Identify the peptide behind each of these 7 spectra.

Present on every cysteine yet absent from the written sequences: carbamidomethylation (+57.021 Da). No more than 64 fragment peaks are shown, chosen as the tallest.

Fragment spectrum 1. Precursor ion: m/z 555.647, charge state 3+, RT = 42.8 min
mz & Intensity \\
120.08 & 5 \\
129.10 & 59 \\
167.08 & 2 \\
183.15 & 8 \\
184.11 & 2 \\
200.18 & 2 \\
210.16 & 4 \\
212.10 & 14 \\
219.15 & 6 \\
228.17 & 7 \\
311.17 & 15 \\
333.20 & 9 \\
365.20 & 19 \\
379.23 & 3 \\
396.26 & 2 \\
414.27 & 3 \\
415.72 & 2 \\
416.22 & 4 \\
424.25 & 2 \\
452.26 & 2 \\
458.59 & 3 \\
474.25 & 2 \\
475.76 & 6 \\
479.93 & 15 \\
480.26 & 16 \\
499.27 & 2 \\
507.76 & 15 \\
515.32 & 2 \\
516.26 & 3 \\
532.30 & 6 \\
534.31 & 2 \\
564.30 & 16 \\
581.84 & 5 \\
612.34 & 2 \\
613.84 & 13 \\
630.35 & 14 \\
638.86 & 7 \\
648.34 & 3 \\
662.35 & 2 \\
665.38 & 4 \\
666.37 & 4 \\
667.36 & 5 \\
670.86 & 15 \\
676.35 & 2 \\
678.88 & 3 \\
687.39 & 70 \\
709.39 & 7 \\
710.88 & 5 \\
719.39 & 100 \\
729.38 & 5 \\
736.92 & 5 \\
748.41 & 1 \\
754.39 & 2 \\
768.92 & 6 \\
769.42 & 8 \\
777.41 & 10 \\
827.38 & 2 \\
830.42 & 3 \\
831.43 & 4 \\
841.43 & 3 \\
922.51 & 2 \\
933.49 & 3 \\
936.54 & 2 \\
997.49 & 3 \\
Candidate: KVPNVIGLDGRPM[+15.9949]PR (confidence 99%)
Peaks accounted for: {"a2": 200.18, "b2-H2O": 210.16, "b2": 228.17, "int(VPN)": 311.17, "y6-CH4SO++": 333.20, "y6++": 365.20, "int(PNVI)": 424.25, "y4-CH4SO": 452.26, "y9-CH4SO++": 475.76, "y13+++": 479.93, "y13+++ M+1": 480.26, "y9++": 507.76, "y4": 516.26, "y10-CH4SO++": 532.30, "parent-CH4SO+++": 534.31, "y10++": 564.30, "y11-CH4SO++": 581.84, "y11++": 613.84, "y12-CH4SO++": 638.86, "y12-NH3++": 662.35, "y6-CH4SO": 665.38, "y12++": 670.86, "y13-CH4SO++": 687.39, "y13-NH3++": 710.88, "y13++": 719.39, "y6": 729.38, "y14-CH4SO++": 736.92, "y14++": 768.92, "y14++ M+1": 769.42, "y7-NH3": 827.38, "b9": 936.54, "y9-NH3": 997.49}

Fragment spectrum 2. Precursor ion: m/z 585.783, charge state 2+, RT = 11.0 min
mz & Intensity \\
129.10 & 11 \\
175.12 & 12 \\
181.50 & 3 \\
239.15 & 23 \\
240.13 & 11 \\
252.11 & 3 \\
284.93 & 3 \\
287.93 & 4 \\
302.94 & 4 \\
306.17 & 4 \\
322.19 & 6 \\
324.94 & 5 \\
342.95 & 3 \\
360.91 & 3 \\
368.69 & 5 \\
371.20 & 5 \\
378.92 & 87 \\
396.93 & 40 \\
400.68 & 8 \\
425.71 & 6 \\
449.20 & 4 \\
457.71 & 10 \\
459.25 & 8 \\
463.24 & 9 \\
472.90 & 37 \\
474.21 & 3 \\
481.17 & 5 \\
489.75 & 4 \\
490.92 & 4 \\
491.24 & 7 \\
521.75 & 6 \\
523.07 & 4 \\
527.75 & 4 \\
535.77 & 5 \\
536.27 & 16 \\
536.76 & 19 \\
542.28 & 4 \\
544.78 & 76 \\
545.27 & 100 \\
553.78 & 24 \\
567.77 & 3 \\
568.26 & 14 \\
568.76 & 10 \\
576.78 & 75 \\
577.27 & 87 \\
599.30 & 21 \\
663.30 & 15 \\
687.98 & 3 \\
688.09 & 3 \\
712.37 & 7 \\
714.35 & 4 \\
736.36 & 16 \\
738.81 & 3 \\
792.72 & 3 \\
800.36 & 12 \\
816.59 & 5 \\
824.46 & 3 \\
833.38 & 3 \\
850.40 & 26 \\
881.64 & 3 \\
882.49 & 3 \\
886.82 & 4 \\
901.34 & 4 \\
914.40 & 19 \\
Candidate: QKNHGM[+15.9949]HFR (confidence 99%)
Peaks accounted for: {"y1": 175.12, "b2-H2O": 239.15, "b2-NH3": 240.13, "y2": 322.19, "y6-CH4SO++": 368.69, "b3": 371.20, "y6++": 400.68, "y7-CH4SO++": 425.71, "y7-NH3++": 449.20, "y7++": 457.71, "y3": 459.25, "y8-CH4SO++": 489.75, "b4-NH3": 491.24, "y8++": 521.75, "y4-CH4SO": 542.28, "parent-CH4SO++": 553.78, "parent-H2O++": 576.78, "parent-NH3++": 577.27, "y5-CH4SO": 599.30, "y5": 663.30, "y6-CH4SO": 736.36, "y6": 800.36, "y7-CH4SO": 850.40, "y7": 914.40}

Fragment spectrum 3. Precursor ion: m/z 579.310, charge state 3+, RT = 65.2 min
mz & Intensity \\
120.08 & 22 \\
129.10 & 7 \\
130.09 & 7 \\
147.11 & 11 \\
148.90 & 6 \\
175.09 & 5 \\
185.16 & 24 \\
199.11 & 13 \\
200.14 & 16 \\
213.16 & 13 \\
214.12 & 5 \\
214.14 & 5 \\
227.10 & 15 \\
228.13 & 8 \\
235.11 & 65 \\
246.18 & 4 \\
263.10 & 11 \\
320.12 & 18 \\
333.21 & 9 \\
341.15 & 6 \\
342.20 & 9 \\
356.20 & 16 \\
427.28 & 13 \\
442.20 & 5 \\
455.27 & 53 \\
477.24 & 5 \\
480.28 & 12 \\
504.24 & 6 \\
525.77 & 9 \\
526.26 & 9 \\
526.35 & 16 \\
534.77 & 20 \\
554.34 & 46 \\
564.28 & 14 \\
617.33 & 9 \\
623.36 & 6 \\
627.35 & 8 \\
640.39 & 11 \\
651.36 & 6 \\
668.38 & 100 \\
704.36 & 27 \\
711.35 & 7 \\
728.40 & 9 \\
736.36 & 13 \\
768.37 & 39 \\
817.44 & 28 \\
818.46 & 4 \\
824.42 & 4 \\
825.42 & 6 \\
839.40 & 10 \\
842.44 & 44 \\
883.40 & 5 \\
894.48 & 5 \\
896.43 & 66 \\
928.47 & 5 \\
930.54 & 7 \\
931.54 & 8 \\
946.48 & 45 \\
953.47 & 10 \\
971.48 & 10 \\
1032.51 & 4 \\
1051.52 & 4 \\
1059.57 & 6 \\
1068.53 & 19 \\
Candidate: RQAVVNPENTFFSVK (confidence 99%)
Peaks accounted for: {"Imm-F": 120.08, "y1-H2O": 129.10, "y1-NH3": 130.09, "y1": 147.11, "int(PE-CO)": 199.11, "int(VN)": 214.12, "int(PE)": 227.10, "int(FS)": 235.11, "y2": 246.18, "y3": 333.21, "int(NPE)": 341.15, "b3": 356.20, "a4": 427.28, "b4": 455.27, "y8-H2O++": 477.24, "y4": 480.28, "y9-H2O++": 525.77, "y9-NH3++": 526.26, "a5": 526.35, "y9++": 534.77, "b5": 554.34, "y5": 627.35, "a6": 640.39, "b6-NH3": 651.36, "b6": 668.38, "y6": 728.40, "y7-H2O": 824.42, "y7-NH3": 825.42, "y7": 842.44, "b8": 894.48, "y8-H2O": 953.47, "y8": 971.48, "y9-NH3": 1051.52, "y9": 1068.53}

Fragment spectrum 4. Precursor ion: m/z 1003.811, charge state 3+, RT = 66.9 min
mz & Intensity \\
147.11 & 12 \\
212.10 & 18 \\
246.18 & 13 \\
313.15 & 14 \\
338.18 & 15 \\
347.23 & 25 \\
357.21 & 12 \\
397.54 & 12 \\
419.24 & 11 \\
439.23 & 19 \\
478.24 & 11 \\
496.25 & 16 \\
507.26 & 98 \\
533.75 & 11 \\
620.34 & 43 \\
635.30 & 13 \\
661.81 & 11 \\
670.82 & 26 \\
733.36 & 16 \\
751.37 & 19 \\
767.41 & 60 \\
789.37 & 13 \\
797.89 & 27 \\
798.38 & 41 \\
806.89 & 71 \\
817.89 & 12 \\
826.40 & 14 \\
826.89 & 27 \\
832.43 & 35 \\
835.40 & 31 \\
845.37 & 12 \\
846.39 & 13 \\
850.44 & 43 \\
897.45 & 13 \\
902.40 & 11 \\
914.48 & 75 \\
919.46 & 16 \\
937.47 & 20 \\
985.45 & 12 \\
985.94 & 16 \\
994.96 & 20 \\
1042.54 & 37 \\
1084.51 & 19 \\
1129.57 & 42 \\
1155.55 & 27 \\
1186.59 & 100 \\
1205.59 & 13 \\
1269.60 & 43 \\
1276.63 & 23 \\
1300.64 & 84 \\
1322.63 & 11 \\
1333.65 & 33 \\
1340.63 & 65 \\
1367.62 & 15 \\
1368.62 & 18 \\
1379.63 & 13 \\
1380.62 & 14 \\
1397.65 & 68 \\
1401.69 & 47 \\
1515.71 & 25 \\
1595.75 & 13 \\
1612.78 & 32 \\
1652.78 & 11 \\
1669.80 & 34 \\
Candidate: LSHTGPGTVSM[+15.9949]ANAGPNTNGSQFFICTVK (confidence 99%)
Peaks accounted for: {"y1": 147.11, "int(PN)": 212.10, "y2": 246.18, "int(PNT)": 313.15, "b3": 338.18, "y3": 347.23, "b4": 439.23, "b5-H2O": 478.24, "b5": 496.25, "y4": 507.26, "b11-H2O++": 533.75, "y5": 620.34, "b13++": 635.30, "b14-H2O++": 661.81, "b14++": 670.82, "b8-H2O": 733.36, "b8": 751.37, "y6": 767.41, "y14-H2O++": 797.89, "y14-NH3++": 798.38, "y14++": 806.89, "y15-H2O++": 826.40, "y15-NH3++": 826.89, "b9-H2O": 832.43, "y15++": 835.40, "b18-H2O++": 846.39, "b9": 850.44, "y7-NH3": 897.45, "y7": 914.48, "b10-H2O": 919.46, "b10": 937.47, "y8": 1042.54, "b11": 1084.51, "y9": 1129.57, "b12": 1155.55, "y10": 1186.59, "b13-CH4SO": 1205.59, "b13": 1269.60, "b14-CH4SO": 1276.63, "y11": 1300.64, "b14-H2O": 1322.63, "b15-CH4SO": 1333.65, "b14": 1340.63, "b15-H2O": 1379.63, "b15-NH3": 1380.62, "b15": 1397.65, "y12": 1401.69, "y13": 1515.71, "y14-NH3": 1595.75, "y14": 1612.78, "y15-NH3": 1652.78, "y15": 1669.80}

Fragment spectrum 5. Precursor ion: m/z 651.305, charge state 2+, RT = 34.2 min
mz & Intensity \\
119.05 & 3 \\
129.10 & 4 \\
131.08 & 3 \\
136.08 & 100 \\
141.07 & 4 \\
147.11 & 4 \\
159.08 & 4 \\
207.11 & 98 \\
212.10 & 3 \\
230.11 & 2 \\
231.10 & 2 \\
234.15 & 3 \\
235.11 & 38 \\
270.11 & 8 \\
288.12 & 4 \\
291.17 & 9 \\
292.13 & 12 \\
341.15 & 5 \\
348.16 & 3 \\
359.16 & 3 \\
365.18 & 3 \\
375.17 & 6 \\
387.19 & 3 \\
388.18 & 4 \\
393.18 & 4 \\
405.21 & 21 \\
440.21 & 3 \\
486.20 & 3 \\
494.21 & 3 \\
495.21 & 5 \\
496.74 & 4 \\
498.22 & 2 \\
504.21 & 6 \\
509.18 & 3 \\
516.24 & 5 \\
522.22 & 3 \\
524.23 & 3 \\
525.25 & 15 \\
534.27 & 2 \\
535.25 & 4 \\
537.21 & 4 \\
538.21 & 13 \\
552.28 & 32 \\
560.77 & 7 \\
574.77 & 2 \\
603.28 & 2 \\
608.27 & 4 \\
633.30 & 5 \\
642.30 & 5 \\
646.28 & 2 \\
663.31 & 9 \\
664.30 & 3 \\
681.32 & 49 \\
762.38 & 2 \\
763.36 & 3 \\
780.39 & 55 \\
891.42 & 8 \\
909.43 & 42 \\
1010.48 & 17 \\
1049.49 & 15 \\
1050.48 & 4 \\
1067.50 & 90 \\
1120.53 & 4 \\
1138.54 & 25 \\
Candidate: YAGTEVEFNGSK (confidence 99%)
Peaks accounted for: {"y1-H2O": 129.10, "int(GT-CO)": 131.08, "Imm-Y": 136.08, "int(GT-H2O)": 141.07, "y1": 147.11, "int(GT)": 159.08, "a2": 207.11, "int(AGT-H2O)": 212.10, "int(AGT)": 230.11, "int(TE)": 231.10, "y2": 234.15, "b2": 235.11, "int(GTE-H2O)": 270.11, "int(GTE)": 288.12, "y3": 291.17, "b3": 292.13, "int(AGTE)": 359.16, "a4": 365.18, "b4-H2O": 375.17, "y4-NH3": 388.18, "b4": 393.18, "y4": 405.21, "y9-H2O++": 496.74, "b5-H2O": 504.21, "b5": 522.22, "y10-H2O++": 525.25, "y5-H2O": 534.27, "y5-NH3": 535.25, "y5": 552.28, "y11-H2O++": 560.77, "b6-H2O": 603.28, "parent-H2O++": 642.30, "y6-H2O": 663.31, "y6-NH3": 664.30, "y6": 681.32, "y7-H2O": 762.38, "y7-NH3": 763.36, "y7": 780.39, "y8-H2O": 891.42, "y8": 909.43, "y9": 1010.48, "y10-H2O": 1049.49, "y10-NH3": 1050.48, "y10": 1067.50, "y11-H2O": 1120.53, "y11": 1138.54}

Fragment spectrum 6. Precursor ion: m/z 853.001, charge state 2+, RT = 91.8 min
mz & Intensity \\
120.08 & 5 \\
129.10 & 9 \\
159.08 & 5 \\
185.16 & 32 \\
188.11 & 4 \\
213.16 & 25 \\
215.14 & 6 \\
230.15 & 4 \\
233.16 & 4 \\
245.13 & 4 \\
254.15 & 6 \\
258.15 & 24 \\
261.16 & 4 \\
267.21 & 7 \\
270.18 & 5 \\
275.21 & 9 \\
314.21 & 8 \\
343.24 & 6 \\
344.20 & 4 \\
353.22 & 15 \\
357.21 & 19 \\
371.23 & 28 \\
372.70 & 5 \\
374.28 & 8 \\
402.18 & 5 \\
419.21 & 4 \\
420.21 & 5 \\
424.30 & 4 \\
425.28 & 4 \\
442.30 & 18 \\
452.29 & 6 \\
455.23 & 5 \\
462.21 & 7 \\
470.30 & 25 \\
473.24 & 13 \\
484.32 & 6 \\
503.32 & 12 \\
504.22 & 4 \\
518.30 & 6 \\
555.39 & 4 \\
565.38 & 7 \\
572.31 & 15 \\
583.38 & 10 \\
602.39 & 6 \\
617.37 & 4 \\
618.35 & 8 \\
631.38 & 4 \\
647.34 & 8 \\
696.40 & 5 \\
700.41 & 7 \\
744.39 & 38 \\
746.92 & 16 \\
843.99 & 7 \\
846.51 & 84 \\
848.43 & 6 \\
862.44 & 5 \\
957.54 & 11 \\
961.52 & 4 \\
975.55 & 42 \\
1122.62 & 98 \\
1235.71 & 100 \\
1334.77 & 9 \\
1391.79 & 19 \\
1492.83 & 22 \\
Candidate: VLTGVLFEPFVEVKK (confidence 99%)
Peaks accounted for: {"Imm-F": 120.08, "y1-H2O": 129.10, "int(TG)": 159.08, "a2": 185.16, "b2": 213.16, "int(LT)": 215.14, "int(LF-CO)": 233.16, "int(PF)": 245.13, "int(TGV)": 258.15, "int(LF)": 261.16, "int(GVL)": 270.18, "y2": 275.21, "b3": 314.21, "int(PFV)": 344.20, "b4-H2O": 353.22, "int(EVK)": 357.21, "b4": 371.23, "y3": 374.28, "a5": 442.30, "b5-H2O": 452.29, "b5": 470.30, "int(EPFV)": 473.24, "y4": 503.32, "a6": 555.39, "b6-H2O": 565.38, "int(PFVEV)": 572.31, "b6": 583.38, "y5": 602.39, "y10++": 618.35, "y12++": 696.40, "y13++": 746.92, "parent-H2O++": 843.99, "y7": 846.51, "y8-H2O": 957.54, "y8": 975.55, "y9": 1122.62, "y10": 1235.71, "y11": 1334.77, "y12": 1391.79, "y13": 1492.83}

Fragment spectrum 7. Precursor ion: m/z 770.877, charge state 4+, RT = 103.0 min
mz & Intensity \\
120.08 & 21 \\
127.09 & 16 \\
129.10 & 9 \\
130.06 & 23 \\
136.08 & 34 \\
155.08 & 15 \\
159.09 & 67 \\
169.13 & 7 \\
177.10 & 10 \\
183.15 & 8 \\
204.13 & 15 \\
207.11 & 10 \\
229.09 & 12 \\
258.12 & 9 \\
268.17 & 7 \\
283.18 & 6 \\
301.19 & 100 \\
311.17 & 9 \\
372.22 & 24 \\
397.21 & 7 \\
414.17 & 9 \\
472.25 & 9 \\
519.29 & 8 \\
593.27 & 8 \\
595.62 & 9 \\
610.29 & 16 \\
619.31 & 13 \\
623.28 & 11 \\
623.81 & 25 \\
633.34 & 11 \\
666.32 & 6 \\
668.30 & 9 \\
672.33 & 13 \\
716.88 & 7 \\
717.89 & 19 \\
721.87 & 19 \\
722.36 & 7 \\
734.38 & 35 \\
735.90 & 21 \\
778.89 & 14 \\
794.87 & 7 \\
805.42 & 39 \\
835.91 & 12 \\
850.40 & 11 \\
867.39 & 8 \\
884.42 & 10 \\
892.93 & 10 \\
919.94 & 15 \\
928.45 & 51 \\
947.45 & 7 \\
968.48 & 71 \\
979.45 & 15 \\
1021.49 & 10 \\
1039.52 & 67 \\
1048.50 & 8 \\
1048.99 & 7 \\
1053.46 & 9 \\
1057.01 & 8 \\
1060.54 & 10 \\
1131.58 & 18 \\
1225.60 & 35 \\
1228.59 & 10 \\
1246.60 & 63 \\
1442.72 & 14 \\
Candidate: GPIENLADHLADPVNNNAWAYATNFAPGK (confidence 99%)
Peaks accounted for: {"Imm-F": 120.08, "a2": 127.09, "y1-H2O": 129.10, "Imm-Y": 136.08, "b2": 155.08, "Imm-W": 159.09, "y2": 204.13, "int(NN)": 229.09, "int(AW)": 258.12, "b3": 268.17, "y3-H2O": 283.18, "y3": 301.19, "int(PVN)": 311.17, "y4": 372.22, "b4": 397.21, "int(NNNA)": 414.17, "y5": 519.29, "int(PVNNNA)": 610.29, "b12++": 623.81, "y6": 633.34, "b13++": 672.33, "b14++": 721.87, "y7": 734.38, "b15++": 778.89, "y8": 805.42, "b16++": 835.91, "b17-NH3++": 884.42, "b17++": 892.93, "b18-NH3++": 919.94, "b18++": 928.45, "b9": 947.45, "y9": 968.48, "b19++": 1021.49, "y10": 1039.52, "b20-NH3++": 1048.50, "b20++": 1057.01, "b10": 1060.54, "b11": 1131.58, "y11": 1225.60, "b12-H2O": 1228.59, "b12": 1246.60, "b14": 1442.72}

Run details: The sample was obtained from Lathyrus oleraceus. Proteolysis was carried out with trypsin. Acquired on Orbitrap Eclipse.